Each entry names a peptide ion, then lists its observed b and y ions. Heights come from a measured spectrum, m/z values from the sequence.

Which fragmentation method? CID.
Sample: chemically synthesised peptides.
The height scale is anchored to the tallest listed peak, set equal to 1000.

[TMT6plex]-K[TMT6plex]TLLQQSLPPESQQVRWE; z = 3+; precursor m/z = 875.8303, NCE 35
344.742 <20>(b2^2) 401.284 <50>(b3^2) 457.826 <40>(b4^2)
490.241 <50>(y3) 521.855 <280>(b5^2) 531.254 <20>(y8^2)
579.781 <70>(y9^2) 585.884 <250>(b6^2) 587.428 <40>(b1)
589.309 <30>(y4) 628.307 <920>(y10^2) 629.400 <650>(b7^2)
684.849 <50>(y11^2) 685.942 <850>(b8^2) 688.476 <20>(b2)
717.368 <40>(y5) 734.469 <60>(b9^2) 782.995 <10>(b10^2)
801.560 <40>(b3) 845.426 <30>(y6) 847.516 <70>(b11^2)
891.032 <20>(b12^2) 914.644 <60>(b4) 932.458 <110>(y7)
955.062 <10>(b13^2) 1019.091 <40>(b14^2) 1020.031 <10>(y17^2)
1042.703 <70>(b5) 1061.501 <40>(y8) 1068.625 <70>(b15^2)
1146.676 <10>(b16^2) 1158.554 <170>(y9) 1170.761 <30>(b6)
1239.715 <20>(b17^2) 1255.607 <1000>(y10) 1257.793 <250>(b7)
1368.691 <40>(y11) 1370.877 <270>(b8) 1455.723 <40>(y12)

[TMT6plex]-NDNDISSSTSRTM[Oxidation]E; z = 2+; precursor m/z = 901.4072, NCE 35
459.240 <444>(b2) 688.310 <1000>(b4) 703.839 <222>(b11^2)
801.394 <222>(b5) 827.356 <111>(y7) 1114.505 <556>(y10)
1343.574 <222>(y12)

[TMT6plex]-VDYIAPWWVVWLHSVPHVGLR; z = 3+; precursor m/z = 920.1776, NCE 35
329.239 <20>(b1) 345.224 <70>(y3) 432.756 <30>(y8^2)
444.266 <170>(b2) 501.286 <140>(y9^2) 557.828 <40>(y10^2)
581.352 <40>(y5) 607.329 <60>(b3) 650.867 <80>(y11^2)
678.405 <1000>(y6) 700.401 <100>(y12^2) 720.413 <140>(b4)
749.936 <80>(y13^2) 777.473 <270>(y7) 791.450 <560>(b5)
864.505 <740>(y8) 888.503 <300>(b6) 936.015 <20>(y15^2)
948.014 <150>(b13^2) 984.541 <90>(y16^2) 991.530 <180>(b14^2)
1001.564 <830>(y9) 1020.060 <40>(y17^2) 1041.064 <100>(b15^2)
1074.582 <310>(b7) 1076.602 <50>(y18^2) 1089.591 <40>(b16^2)
1114.648 <230>(y10) 1158.120 <250>(b17^2) 1207.654 <160>(b18^2)
1215.647 <80>(y20^2) 1236.165 <40>(b19^2) 1260.661 <120>(b8)
1292.707 <180>(b20^2) 1300.727 <470>(y11) 1359.730 <110>(b9)
1399.796 <110>(y12) 1458.798 <180>(b10) 1498.864 <40>(y13)
1644.878 <40>(b11) 1684.943 <10>(y14) 1757.962 <90>(b12)
1895.021 <10>(b13)

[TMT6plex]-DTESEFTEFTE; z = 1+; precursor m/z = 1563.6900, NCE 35
446.245 <20>(b2) 575.287 <150>(b3) 662.319 <160>(b4)
773.335 <110>(y6) 791.362 <580>(b5) 938.430 <520>(b6)
1039.478 <350>(b7) 1168.521 <1000>(b8) 1219.500 <20>(y10)
1315.589 <750>(b9) 1416.637 <320>(b10)

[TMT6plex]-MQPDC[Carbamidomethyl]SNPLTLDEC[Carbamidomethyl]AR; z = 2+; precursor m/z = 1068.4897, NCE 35
361.211 <316>(b1) 406.187 <95>(y3) 489.269 <653>(b2)
535.229 <705>(y4) 586.322 <11>(b3) 650.256 <158>(y5)
701.349 <1000>(b4) 718.319 <21>(y12^2) 763.340 <189>(y6)
824.359 <42>(y14^2) 861.380 <105>(b5) 864.388 <200>(y7)
948.412 <147>(b6) 977.472 <42>(y8) 1062.455 <11>(b7)
1074.525 <116>(y9) 1159.507 <21>(b8) 1188.568 <84>(y10)
1272.591 <158>(b9) 1275.600 <95>(y11) 1373.639 <63>(b10)
1435.630 <421>(y12) 1486.723 <21>(b11) 1550.657 <32>(y13)
1601.750 <232>(b12) 1647.710 <295>(y14) 1730.793 <32>(b13)
1775.769 <11>(y15) 1961.860 <21>(b15)

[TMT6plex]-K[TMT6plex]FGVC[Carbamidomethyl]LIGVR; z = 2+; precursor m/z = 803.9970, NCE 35
274.187 <53>(y2) 331.209 <105>(y3) 359.207 <105>(y6^2)
444.293 <105>(y4) 525.812 <631>(b5^2) 557.377 <158>(y5)
582.354 <474>(b6^2) 587.428 <579>(b1) 638.896 <842>(b7^2)
667.407 <842>(b8^2) 717.408 <1000>(y6) 734.497 <158>(b2)
791.518 <368>(b3) 816.476 <158>(y7) 873.497 <368>(y8)
890.586 <158>(b4) 1020.566 <526>(y9) 1050.617 <53>(b5)
1163.701 <211>(b6) 1276.785 <368>(b7) 1333.807 <263>(b8)
1432.875 <474>(b9)

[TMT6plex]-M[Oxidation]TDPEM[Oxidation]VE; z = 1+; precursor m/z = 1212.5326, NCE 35
377.206 <20>(b1) 478.253 <30>(b2) 593.280 <1000>(b3)
620.260 <70>(y5) 819.376 <180>(b5) 836.334 <20>(y7)
966.411 <130>(b6) 1065.479 <550>(b7)

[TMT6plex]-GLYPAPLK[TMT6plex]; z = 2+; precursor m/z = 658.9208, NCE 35
287.192 <120>(b1) 376.276 <160>(y1) 400.276 <370>(b2)
459.287 <10>(y6^2) 489.360 <30>(y2) 563.339 <780>(b3)
586.413 <500>(y3) 731.429 <190>(b5) 754.502 <1000>(y5)
828.482 <10>(b6) 917.566 <250>(y6) 941.566 <70>(b7)
1030.650 <30>(y7)

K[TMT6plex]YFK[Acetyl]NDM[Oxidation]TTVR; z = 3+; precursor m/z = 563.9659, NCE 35
175.119 <190>(y1) 188.121 <10>(y3^2) 274.187 <150>(y2)
312.163 <150>(y5^2) 334.702 <60>(b3^2) 369.676 <70>(y6^2)
375.235 <260>(y3) 419.755 <740>(b4^2) 426.698 <420>(y7^2)
476.283 <410>(y4) 511.750 <850>(y8^2) 521.328 <1000>(b2)
534.290 <450>(b6^2) 585.285 <890>(y9^2) 607.807 <230>(b7^2)
623.318 <240>(y5) 658.331 <410>(b8^2) 666.816 <70>(y10^2)
668.397 <470>(b3) 708.855 <170>(b9^2) 738.345 <370>(y6)
758.389 <290>(b10^2) 838.502 <190>(b4) 852.388 <810>(y7)
952.545 <30>(b5) 1022.494 <100>(y8)

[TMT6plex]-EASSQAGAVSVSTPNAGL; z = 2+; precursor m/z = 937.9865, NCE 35
374.203 <20>(y4) 430.250 <30>(b2) 471.256 <580>(y5)
517.282 <20>(b3) 572.304 <180>(y6) 604.314 <20>(b4)
659.336 <640>(y7) 732.373 <100>(b5) 758.404 <160>(y8)
803.410 <100>(b6) 845.436 <760>(y9) 860.431 <100>(b7)
931.468 <20>(b8) 1015.542 <20>(y11) 1030.537 <860>(b9)
1072.563 <50>(y12) 1117.569 <130>(b10) 1143.600 <60>(y13)
1216.637 <1000>(b11) 1303.669 <170>(b12) 1358.691 <10>(y15)
1404.717 <390>(b13) 1445.723 <10>(y16) 1501.770 <10>(b14)
1516.760 <30>(y17)

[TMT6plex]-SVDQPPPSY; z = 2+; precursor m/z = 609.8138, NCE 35
366.166 <20>(y3) 416.271 <10>(b2) 463.219 <150>(y4)
531.298 <40>(b3) 560.271 <830>(y5) 659.356 <1000>(b4)
688.330 <10>(y6) 756.409 <180>(b5) 853.462 <30>(b6)
1037.547 <10>(b8)